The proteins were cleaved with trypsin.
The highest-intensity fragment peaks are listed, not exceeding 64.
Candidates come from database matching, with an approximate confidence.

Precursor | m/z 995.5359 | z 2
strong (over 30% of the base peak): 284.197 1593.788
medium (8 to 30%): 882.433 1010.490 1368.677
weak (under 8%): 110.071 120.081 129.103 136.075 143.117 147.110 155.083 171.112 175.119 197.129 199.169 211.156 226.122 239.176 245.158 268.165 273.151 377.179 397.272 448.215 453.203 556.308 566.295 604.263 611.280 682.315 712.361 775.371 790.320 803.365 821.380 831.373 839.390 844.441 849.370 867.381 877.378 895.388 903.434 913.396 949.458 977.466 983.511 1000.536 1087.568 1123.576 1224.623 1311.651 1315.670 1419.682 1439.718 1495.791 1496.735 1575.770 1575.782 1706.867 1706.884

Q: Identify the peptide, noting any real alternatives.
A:
  GIILPGAGSTIQSLAYASDR	confident

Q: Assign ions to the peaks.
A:
- y16+, 1593.788
- b3+, 284.197
- y13+, 1368.677
- y9+, 1010.490
- y8+, 882.433
- y17+, 1706.867
- b2+, 171.112
- y15+, 1496.735
- y10+, 1123.576
- y11+, 1224.623
- y6+, 682.315
- y12+, 1311.651
- y5+, 611.280
- a2+, 143.117
- y1+, 175.119
- y14+, 1439.718
- y16-H2O+, 1575.782
- y4+, 448.215
- imm(Y), 136.075
- int PG, 155.083
- y3+, 377.179
- int LPG, 268.165